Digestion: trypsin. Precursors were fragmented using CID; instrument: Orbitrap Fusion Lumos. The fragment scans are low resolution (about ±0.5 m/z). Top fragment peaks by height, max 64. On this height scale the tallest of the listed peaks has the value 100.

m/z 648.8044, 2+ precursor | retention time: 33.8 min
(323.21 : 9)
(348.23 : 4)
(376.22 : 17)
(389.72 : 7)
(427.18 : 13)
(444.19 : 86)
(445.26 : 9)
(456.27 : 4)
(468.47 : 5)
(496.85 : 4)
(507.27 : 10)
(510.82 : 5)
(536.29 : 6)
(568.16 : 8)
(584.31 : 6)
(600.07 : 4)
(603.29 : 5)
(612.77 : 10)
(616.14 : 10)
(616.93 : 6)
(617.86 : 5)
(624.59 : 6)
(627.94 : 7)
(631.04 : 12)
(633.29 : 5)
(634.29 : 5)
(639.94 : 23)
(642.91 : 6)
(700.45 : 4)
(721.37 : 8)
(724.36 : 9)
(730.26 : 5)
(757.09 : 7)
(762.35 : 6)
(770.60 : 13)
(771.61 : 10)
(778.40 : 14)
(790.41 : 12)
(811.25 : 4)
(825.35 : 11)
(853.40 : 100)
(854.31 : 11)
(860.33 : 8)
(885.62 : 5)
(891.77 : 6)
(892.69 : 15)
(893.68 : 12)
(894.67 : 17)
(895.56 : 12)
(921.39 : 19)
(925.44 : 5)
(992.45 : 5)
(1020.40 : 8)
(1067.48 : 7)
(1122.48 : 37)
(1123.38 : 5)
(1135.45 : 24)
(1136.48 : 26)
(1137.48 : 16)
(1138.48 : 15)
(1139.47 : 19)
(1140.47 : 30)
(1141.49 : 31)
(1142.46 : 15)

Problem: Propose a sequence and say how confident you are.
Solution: [+304.2071]-AMGC[+57.0215]EPGDR
Posterior probability: 0.98

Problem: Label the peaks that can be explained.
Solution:
a1	348.23
b1	376.22
y4-NH3	427.18
y4	444.19
y4 iso1	445.26
b2	507.27
a3	536.29
precursor-H2O 2+	639.94
b4	724.36
y7	790.41
a5	825.35
b5	853.40
b5 iso1	854.31
y8	921.39
b8	1122.48
b8 iso1	1123.38